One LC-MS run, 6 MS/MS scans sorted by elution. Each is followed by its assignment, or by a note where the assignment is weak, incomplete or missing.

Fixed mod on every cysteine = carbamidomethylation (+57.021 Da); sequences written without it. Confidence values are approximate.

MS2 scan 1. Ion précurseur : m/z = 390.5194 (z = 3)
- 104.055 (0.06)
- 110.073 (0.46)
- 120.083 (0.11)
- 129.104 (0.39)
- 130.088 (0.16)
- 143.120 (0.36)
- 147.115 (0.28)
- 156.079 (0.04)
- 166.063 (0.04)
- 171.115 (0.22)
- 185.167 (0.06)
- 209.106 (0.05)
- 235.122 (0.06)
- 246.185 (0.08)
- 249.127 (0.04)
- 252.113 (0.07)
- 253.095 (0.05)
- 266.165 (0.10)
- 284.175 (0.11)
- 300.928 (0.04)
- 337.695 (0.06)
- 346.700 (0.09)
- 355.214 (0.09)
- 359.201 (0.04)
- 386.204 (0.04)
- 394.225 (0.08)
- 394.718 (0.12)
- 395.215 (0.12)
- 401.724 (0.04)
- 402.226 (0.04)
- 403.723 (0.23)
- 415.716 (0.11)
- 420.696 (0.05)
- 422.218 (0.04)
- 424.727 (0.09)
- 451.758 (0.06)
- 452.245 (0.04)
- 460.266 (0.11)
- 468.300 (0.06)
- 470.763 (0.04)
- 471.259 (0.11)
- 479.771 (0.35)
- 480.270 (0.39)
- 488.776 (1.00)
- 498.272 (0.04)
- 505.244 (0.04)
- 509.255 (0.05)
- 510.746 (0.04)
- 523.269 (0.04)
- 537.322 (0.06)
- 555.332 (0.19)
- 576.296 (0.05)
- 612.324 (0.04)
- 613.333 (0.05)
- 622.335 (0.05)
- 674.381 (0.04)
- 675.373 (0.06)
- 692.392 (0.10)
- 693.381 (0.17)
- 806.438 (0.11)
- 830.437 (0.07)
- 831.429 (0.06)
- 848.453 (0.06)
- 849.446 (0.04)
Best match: MEFEKSENR
Estimated confidence: 60%
Interpreted peaks:
- 104.055 (0.06) <immonium M>
- 110.073 (0.46) <none>
- 120.083 (0.11) <immonium F>
- 129.104 (0.39) <none>
- 130.088 (0.16) <none>
- 143.120 (0.36) <none>
- 147.115 (0.28) <none>
- 156.079 (0.04) <none>
- 166.063 (0.04) <none>
- 171.115 (0.22) <none>
- 185.167 (0.06) <none>
- 209.106 (0.05) <none>
- 235.122 (0.06) <none>
- 246.185 (0.08) <none>
- 249.127 (0.04) <none>
- 252.113 (0.07) <none>
- 253.095 (0.05) <none>
- 266.165 (0.10) <none>
- 284.175 (0.11) <none>
- 300.928 (0.04) <none>
- 337.695 (0.06) <none>
- 346.700 (0.09) <none>
- 355.214 (0.09) <none>
- 359.201 (0.04) <none>
- 386.204 (0.04) <none>
- 394.225 (0.08) <none>
- 394.718 (0.12) <none>
- 395.215 (0.12) <none>
- 401.724 (0.04) <none>
- 402.226 (0.04) <none>
- 403.723 (0.23) <none>
- 415.716 (0.11) <none>
- 420.696 (0.05) <none>
- 422.218 (0.04) <none>
- 424.727 (0.09) <none>
- 451.758 (0.06) <none>
- 452.245 (0.04) <none>
- 460.266 (0.11) <none>
- 468.300 (0.06) <none>
- 470.763 (0.04) <none>
- 471.259 (0.11) <none>
- 479.771 (0.35) <none>
- 480.270 (0.39) <none>
- 488.776 (1.00) <none>
- 498.272 (0.04) <none>
- 505.244 (0.04) <y4>
- 509.255 (0.05) <none>
- 510.746 (0.04) <y8-18^2+>
- 523.269 (0.04) <none>
- 537.322 (0.06) <none>
- 555.332 (0.19) <none>
- 576.296 (0.05) <none>
- 612.324 (0.04) <none>
- 613.333 (0.05) <none>
- 622.335 (0.05) <none>
- 674.381 (0.04) <none>
- 675.373 (0.06) <none>
- 692.392 (0.10) <none>
- 693.381 (0.17) <none>
- 806.438 (0.11) <none>
- 830.437 (0.07) <none>
- 831.429 (0.06) <none>
- 848.453 (0.06) <none>
- 849.446 (0.04) <none>

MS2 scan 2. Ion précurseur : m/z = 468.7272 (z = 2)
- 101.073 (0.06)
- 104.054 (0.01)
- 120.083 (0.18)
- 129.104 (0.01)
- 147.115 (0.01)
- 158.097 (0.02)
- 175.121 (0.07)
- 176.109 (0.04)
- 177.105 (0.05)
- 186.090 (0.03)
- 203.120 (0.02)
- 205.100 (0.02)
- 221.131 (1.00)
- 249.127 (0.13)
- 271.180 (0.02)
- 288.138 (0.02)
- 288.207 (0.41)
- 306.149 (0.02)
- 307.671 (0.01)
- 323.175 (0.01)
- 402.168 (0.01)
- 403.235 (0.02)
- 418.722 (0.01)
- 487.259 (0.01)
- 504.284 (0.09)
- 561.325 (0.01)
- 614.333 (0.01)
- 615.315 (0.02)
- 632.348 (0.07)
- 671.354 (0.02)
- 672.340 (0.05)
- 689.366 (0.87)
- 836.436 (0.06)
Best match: EDMEATLK
Estimated confidence: 90%
Chemical formula: C38H65N9O16S; Monoisotopic mass: 935.4270 Da; Bonds covered: 2 of 7; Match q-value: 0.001
Interpreted peaks:
- 101.073 (0.06) <none>
- 104.054 (0.01) <immonium M>
- 120.083 (0.18) <none>
- 129.104 (0.01) <none>
- 147.115 (0.01) <y1>
- 158.097 (0.02) <none>
- 175.121 (0.07) <none>
- 176.109 (0.04) <none>
- 177.105 (0.05) <none>
- 186.090 (0.03) <none>
- 203.120 (0.02) <none>
- 205.100 (0.02) <none>
- 221.131 (1.00) <none>
- 249.127 (0.13) <none>
- 271.180 (0.02) <none>
- 288.138 (0.02) <none>
- 288.207 (0.41) <none>
- 306.149 (0.02) <none>
- 307.671 (0.01) <none>
- 323.175 (0.01) <none>
- 402.168 (0.01) <none>
- 403.235 (0.02) <none>
- 418.722 (0.01) <none>
- 487.259 (0.01) <none>
- 504.284 (0.09) <none>
- 561.325 (0.01) <y5>
- 614.333 (0.01) <none>
- 615.315 (0.02) <none>
- 632.348 (0.07) <none>
- 671.354 (0.02) <none>
- 672.340 (0.05) <none>
- 689.366 (0.87) <none>
- 836.436 (0.06) <none>

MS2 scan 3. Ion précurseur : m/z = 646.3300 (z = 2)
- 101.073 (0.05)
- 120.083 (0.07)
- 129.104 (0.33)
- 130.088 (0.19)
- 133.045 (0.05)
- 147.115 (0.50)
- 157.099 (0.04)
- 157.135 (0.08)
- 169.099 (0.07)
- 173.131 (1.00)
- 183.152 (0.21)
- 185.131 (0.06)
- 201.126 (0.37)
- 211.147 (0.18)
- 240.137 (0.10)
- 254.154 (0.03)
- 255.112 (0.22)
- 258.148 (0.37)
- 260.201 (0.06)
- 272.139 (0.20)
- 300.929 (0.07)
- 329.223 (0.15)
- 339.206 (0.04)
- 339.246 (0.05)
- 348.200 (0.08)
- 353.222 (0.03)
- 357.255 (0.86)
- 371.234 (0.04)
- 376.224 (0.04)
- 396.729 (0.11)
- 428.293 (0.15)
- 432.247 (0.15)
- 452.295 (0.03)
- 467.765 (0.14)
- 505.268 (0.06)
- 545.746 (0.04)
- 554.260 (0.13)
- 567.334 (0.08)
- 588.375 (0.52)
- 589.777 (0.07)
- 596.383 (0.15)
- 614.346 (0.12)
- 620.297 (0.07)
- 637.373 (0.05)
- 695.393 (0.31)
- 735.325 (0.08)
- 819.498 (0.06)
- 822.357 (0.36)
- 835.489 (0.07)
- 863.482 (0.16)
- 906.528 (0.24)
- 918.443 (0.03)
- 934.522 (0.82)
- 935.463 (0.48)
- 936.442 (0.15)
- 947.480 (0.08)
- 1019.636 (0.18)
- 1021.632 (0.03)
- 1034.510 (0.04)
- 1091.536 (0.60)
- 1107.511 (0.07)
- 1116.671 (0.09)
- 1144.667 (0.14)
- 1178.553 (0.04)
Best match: TVGVLSDDEQTK
Estimated confidence: 98%
Chemical formula: C53H90N14O23; Monoisotopic mass: 1290.6303 Da; Bonds covered: 8 of 11; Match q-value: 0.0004
Interpreted peaks:
- 101.073 (0.05) <immonium Q>
- 120.083 (0.07) <none>
- 129.104 (0.33) <y1-18>
- 130.088 (0.19) <y1-17>
- 133.045 (0.05) <none>
- 147.115 (0.50) <y1>
- 157.099 (0.04) <none>
- 157.135 (0.08) <none>
- 169.099 (0.07) <none>
- 173.131 (1.00) <a2>
- 183.152 (0.21) <none>
- 185.131 (0.06) <none>
- 201.126 (0.37) <b2>
- 211.147 (0.18) <none>
- 240.137 (0.10) <b3-18>
- 254.154 (0.03) <none>
- 255.112 (0.22) <none>
- 258.148 (0.37) <b3>
- 260.201 (0.06) <none>
- 272.139 (0.20) <none>
- 300.929 (0.07) <none>
- 329.223 (0.15) <none>
- 339.206 (0.04) <b4-18>
- 339.246 (0.05) <none>
- 348.200 (0.08) <none>
- 353.222 (0.03) <none>
- 357.255 (0.86) <none>
- 371.234 (0.04) <none>
- 376.224 (0.04) <y3>
- 396.729 (0.11) <none>
- 428.293 (0.15) <none>
- 432.247 (0.15) <none>
- 452.295 (0.03) <b5-18>
- 467.765 (0.14) <none>
- 505.268 (0.06) <y4>
- 545.746 (0.04) <none>
- 554.260 (0.13) <none>
- 567.334 (0.08) <none>
- 588.375 (0.52) <none>
- 589.777 (0.07) <none>
- 596.383 (0.15) <none>
- 614.346 (0.12) <none>
- 620.297 (0.07) <y5>
- 637.373 (0.05) <none>
- 695.393 (0.31) <none>
- 735.325 (0.08) <y6>
- 819.498 (0.06) <none>
- 822.357 (0.36) <y7>
- 835.489 (0.07) <none>
- 863.482 (0.16) <none>
- 906.528 (0.24) <none>
- 918.443 (0.03) <none>
- 934.522 (0.82) <none>
- 935.463 (0.48) <none>
- 936.442 (0.15) <none>
- 947.480 (0.08) <none>
- 1019.636 (0.18) <none>
- 1021.632 (0.03) <none>
- 1034.510 (0.04) <y9>
- 1091.536 (0.60) <y10>
- 1107.511 (0.07) <none>
- 1116.671 (0.09) <none>
- 1144.667 (0.14) <none>
- 1178.553 (0.04) <none>
Probably mixed in: DRPVVQPAAPIK, 2+, precursor 645.89. Ions: 260.201 y2, 272.139 b2, 357.255 y3, 428.293 y4, 567.334 b5, 596.383 y6, 695.393 b6, 863.482 b8, 934.522 b9, 1019.636 y10, 1144.667 b11

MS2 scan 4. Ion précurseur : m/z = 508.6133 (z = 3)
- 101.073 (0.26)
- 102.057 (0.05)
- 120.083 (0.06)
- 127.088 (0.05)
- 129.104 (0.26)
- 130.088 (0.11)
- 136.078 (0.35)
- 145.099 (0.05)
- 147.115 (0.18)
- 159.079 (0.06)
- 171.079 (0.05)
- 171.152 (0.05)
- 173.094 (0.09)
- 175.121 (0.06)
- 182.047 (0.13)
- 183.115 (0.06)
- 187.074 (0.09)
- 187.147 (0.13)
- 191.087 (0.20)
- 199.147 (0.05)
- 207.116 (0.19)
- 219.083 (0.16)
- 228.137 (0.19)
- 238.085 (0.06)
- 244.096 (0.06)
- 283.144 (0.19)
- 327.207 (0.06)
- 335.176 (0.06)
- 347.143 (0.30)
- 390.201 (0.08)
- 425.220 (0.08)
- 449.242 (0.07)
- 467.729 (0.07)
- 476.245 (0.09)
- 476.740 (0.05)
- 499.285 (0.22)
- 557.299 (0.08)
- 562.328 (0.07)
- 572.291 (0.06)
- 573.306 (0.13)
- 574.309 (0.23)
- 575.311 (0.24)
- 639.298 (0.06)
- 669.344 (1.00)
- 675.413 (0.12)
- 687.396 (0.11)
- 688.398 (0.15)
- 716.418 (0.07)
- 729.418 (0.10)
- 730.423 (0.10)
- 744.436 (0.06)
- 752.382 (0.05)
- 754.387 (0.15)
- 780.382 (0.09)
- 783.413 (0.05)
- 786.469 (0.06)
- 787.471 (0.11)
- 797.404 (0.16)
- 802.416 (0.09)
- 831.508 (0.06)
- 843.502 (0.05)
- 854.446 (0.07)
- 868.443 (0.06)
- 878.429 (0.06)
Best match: KEAVEIAEEHAGLK
Estimated confidence: 90%
Chemical formula: C66H110N18O23; Monoisotopic mass: 1522.7991 Da; Bonds covered: 4 of 13; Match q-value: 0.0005
Interpreted peaks:
- 101.073 (0.26) <none>
- 102.057 (0.05) <none>
- 120.083 (0.06) <none>
- 127.088 (0.05) <none>
- 129.104 (0.26) <none>
- 130.088 (0.11) <y1-17>
- 136.078 (0.35) <none>
- 145.099 (0.05) <none>
- 147.115 (0.18) <y1>
- 159.079 (0.06) <none>
- 171.079 (0.05) <none>
- 171.152 (0.05) <none>
- 173.094 (0.09) <none>
- 175.121 (0.06) <none>
- 182.047 (0.13) <none>
- 183.115 (0.06) <none>
- 187.074 (0.09) <none>
- 187.147 (0.13) <none>
- 191.087 (0.20) <none>
- 199.147 (0.05) <none>
- 207.116 (0.19) <none>
- 219.083 (0.16) <none>
- 228.137 (0.19) <none>
- 238.085 (0.06) <none>
- 244.096 (0.06) <none>
- 283.144 (0.19) <none>
- 327.207 (0.06) <none>
- 335.176 (0.06) <none>
- 347.143 (0.30) <none>
- 390.201 (0.08) <none>
- 425.220 (0.08) <none>
- 449.242 (0.07) <none>
- 467.729 (0.07) <none>
- 476.245 (0.09) <none>
- 476.740 (0.05) <none>
- 499.285 (0.22) <none>
- 557.299 (0.08) <b5>
- 562.328 (0.07) <none>
- 572.291 (0.06) <none>
- 573.306 (0.13) <none>
- 574.309 (0.23) <none>
- 575.311 (0.24) <none>
- 639.298 (0.06) <none>
- 669.344 (1.00) <none>
- 675.413 (0.12) <none>
- 687.396 (0.11) <none>
- 688.398 (0.15) <none>
- 716.418 (0.07) <none>
- 729.418 (0.10) <none>
- 730.423 (0.10) <none>
- 744.436 (0.06) <none>
- 752.382 (0.05) <none>
- 754.387 (0.15) <none>
- 780.382 (0.09) <none>
- 783.413 (0.05) <y7>
- 786.469 (0.06) <none>
- 787.471 (0.11) <none>
- 797.404 (0.16) <none>
- 802.416 (0.09) <none>
- 831.508 (0.06) <none>
- 843.502 (0.05) <none>
- 854.446 (0.07) <y8>
- 868.443 (0.06) <none>
- 878.429 (0.06) <none>

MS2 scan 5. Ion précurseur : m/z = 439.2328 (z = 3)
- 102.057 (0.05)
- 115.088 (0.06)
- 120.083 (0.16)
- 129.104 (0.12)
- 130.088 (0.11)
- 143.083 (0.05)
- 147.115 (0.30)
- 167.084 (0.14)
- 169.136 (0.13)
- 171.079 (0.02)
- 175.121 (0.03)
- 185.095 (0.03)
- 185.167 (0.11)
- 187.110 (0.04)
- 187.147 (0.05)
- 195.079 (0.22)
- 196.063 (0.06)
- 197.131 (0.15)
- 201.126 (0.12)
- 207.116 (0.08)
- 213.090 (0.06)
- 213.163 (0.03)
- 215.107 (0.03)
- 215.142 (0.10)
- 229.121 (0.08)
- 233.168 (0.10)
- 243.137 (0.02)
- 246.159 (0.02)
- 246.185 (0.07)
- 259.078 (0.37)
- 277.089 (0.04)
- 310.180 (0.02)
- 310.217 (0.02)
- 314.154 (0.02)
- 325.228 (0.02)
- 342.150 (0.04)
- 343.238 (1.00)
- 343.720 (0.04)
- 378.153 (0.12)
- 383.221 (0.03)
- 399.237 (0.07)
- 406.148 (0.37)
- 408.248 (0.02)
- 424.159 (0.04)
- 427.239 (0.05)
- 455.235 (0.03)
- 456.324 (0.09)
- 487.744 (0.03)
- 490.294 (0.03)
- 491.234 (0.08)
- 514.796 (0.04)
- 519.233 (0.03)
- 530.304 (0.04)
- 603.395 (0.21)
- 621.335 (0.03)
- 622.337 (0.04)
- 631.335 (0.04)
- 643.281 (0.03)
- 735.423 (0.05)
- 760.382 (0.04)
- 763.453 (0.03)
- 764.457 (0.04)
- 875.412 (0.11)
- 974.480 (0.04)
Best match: VEIVDETFHAR
Estimated confidence: 90%
Chemical formula: C58H90N16O19; Monoisotopic mass: 1314.6568 Da; Bonds covered: 8 of 10; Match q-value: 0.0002
Interpreted peaks:
- 102.057 (0.05) <immonium E>
- 115.088 (0.06) <none>
- 120.083 (0.16) <immonium F>
- 129.104 (0.12) <none>
- 130.088 (0.11) <none>
- 143.083 (0.05) <none>
- 147.115 (0.30) <none>
- 167.084 (0.14) <none>
- 169.136 (0.13) <none>
- 171.079 (0.02) <none>
- 175.121 (0.03) <y1>
- 185.095 (0.03) <none>
- 185.167 (0.11) <none>
- 187.110 (0.04) <none>
- 187.147 (0.05) <none>
- 195.079 (0.22) <none>
- 196.063 (0.06) <none>
- 197.131 (0.15) <none>
- 201.126 (0.12) <a2>
- 207.116 (0.08) <none>
- 213.090 (0.06) <none>
- 213.163 (0.03) <none>
- 215.107 (0.03) <none>
- 215.142 (0.10) <none>
- 229.121 (0.08) <b2>
- 233.168 (0.10) <none>
- 243.137 (0.02) <none>
- 246.159 (0.02) <y2>
- 246.185 (0.07) <none>
- 259.078 (0.37) <none>
- 277.089 (0.04) <none>
- 310.180 (0.02) <none>
- 310.217 (0.02) <none>
- 314.154 (0.02) <none>
- 325.228 (0.02) <none>
- 342.150 (0.04) <none>
- 343.238 (1.00) <none>
- 343.720 (0.04) <none>
- 378.153 (0.12) <none>
- 383.221 (0.03) <y3>
- 399.237 (0.07) <none>
- 406.148 (0.37) <none>
- 408.248 (0.02) <none>
- 424.159 (0.04) <none>
- 427.239 (0.05) <none>
- 455.235 (0.03) <none>
- 456.324 (0.09) <none>
- 487.744 (0.03) <y8^2+>
- 490.294 (0.03) <none>
- 491.234 (0.08) <none>
- 514.796 (0.04) <none>
- 519.233 (0.03) <none>
- 530.304 (0.04) <none>
- 603.395 (0.21) <none>
- 621.335 (0.03) <none>
- 622.337 (0.04) <none>
- 631.335 (0.04) <y5>
- 643.281 (0.03) <none>
- 735.423 (0.05) <none>
- 760.382 (0.04) <y6>
- 763.453 (0.03) <none>
- 764.457 (0.04) <none>
- 875.412 (0.11) <y7>
- 974.480 (0.04) <y8>

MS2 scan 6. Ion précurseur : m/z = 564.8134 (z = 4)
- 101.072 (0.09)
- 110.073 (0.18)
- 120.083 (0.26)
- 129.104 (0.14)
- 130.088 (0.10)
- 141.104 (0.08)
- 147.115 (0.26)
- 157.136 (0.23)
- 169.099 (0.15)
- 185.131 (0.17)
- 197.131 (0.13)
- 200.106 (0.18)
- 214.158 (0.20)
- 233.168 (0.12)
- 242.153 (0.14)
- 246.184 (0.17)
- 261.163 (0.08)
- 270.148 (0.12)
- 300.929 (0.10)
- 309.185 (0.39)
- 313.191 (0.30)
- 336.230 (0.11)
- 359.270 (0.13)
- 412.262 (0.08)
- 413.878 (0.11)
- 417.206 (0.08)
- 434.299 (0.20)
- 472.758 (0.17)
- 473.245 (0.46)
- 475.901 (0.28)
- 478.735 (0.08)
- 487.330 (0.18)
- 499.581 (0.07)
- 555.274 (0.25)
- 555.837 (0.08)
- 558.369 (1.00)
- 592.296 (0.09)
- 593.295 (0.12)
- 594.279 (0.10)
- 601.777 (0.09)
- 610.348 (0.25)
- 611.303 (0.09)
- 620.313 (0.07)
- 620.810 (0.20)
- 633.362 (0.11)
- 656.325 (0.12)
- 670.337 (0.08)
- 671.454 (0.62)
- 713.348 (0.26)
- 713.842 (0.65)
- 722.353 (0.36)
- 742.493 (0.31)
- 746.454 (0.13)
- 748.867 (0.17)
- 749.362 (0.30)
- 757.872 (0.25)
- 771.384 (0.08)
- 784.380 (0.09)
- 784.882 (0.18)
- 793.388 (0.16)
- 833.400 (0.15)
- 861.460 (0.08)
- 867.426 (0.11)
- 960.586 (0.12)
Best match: QITMHPGAHVGAGADAAIAQIVK
Estimated confidence: 90%
Chemical formula: C98H162N30O29S; Monoisotopic mass: 2255.1845 Da; Bonds covered: 10 of 22; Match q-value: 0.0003
Interpreted peaks:
- 101.072 (0.09) <a1>
- 110.073 (0.18) <immonium H>
- 120.083 (0.26) <none>
- 129.104 (0.14) <y1-18>
- 130.088 (0.10) <y1-17>
- 141.104 (0.08) <none>
- 147.115 (0.26) <y1>
- 157.136 (0.23) <int AI-28>
- 169.099 (0.15) <none>
- 185.131 (0.17) <int AI>
- 197.131 (0.13) <none>
- 200.106 (0.18) <int AQ>
- 214.158 (0.20) <a2>
- 233.168 (0.12) <none>
- 242.153 (0.14) <b2>
- 246.184 (0.17) <y2>
- 261.163 (0.08) <none>
- 270.148 (0.12) <none>
- 300.929 (0.10) <none>
- 309.185 (0.39) <none>
- 313.191 (0.30) <int IAQ>
- 336.230 (0.11) <y6^2+>
- 359.270 (0.13) <y3>
- 412.262 (0.08) <int AQIV>
- 413.878 (0.11) <none>
- 417.206 (0.08) <none>
- 434.299 (0.20) <none>
- 472.758 (0.17) <none>
- 473.245 (0.46) <none>
- 475.901 (0.28) <none>
- 478.735 (0.08) <b9-17^2+>
- 487.330 (0.18) <y4>
- 499.581 (0.07) <none>
- 555.274 (0.25) <none>
- 555.837 (0.08) <none>
- 558.369 (1.00) <y5>
- 592.296 (0.09) <b12-17^2+>
- 593.295 (0.12) <b5-18>
- 594.279 (0.10) <b5-17>
- 601.777 (0.09) <none>
- 610.348 (0.25) <none>
- 611.303 (0.09) <b5>
- 620.313 (0.07) <b13-18^2+>
- 620.810 (0.20) <b13-17^2+>
- 633.362 (0.11) <none>
- 656.325 (0.12) <b14-17^2+>
- 670.337 (0.08) <none>
- 671.454 (0.62) <y6>
- 713.348 (0.26) <b15-18^2+>
- 713.842 (0.65) <b15-17^2+>
- 722.353 (0.36) <b15^2+>
- 742.493 (0.31) <y7>
- 746.454 (0.13) <none>
- 748.867 (0.17) <b16-18^2+>
- 749.362 (0.30) <b16-17^2+>
- 757.872 (0.25) <b16^2+>
- 771.384 (0.08) <none>
- 784.380 (0.09) <b17-18^2+>
- 784.882 (0.18) <b17-17^2+>
- 793.388 (0.16) <b17^2+>
- 833.400 (0.15) <none>
- 861.460 (0.08) <none>
- 867.426 (0.11) <none>
- 960.586 (0.12) <none>

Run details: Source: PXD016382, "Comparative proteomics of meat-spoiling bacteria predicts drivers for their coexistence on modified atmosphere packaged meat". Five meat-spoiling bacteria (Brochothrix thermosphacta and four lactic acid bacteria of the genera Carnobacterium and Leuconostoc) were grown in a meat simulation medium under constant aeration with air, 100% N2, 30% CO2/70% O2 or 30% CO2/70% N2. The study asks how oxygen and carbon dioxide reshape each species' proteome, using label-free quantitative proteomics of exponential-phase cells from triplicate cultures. Sample conditions: material: bacterial cells; medium: meat simulation medium; time: exponential growth phase. Digest: trypsin. Acquired on Q Exactive HF-X with HCD.